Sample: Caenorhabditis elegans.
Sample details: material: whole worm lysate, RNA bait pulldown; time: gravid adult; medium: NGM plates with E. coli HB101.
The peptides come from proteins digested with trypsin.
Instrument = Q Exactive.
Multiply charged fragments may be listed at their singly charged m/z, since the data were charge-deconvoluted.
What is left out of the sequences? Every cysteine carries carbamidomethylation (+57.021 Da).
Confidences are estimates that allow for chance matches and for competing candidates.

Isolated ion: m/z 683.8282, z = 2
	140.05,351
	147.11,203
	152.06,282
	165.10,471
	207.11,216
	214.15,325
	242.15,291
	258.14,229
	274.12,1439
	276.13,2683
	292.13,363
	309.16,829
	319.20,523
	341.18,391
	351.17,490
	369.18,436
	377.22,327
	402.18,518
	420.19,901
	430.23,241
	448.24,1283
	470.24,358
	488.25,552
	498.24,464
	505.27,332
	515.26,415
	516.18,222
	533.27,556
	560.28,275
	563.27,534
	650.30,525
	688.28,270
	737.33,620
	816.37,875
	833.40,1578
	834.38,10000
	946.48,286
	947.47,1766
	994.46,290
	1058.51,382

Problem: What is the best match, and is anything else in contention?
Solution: GSFQLPSSN(+0.98)ETAK, almost certain, 99%

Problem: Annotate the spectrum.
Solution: 834.38 (y8+); 276.13 (internal FQ); 947.47 (y9+); 274.12 (b3-H2O+); 448.24 (y4+); 420.19 (b4+); 816.37 (y8-H2O+); 737.33 (y7+); 533.27 (b5+); 563.27 (y5+); 650.30 (y6+); 319.20 (y3+); 402.18 (b4-H2O+); 515.26 (b5-H2O+); 1058.51 (y10-NH3+); 292.13 (b3+); 505.27 (a5+); 214.15 (internal QL-CO); 242.15 (internal QL); 430.23 (y4-H2O+); 147.11 (y1+)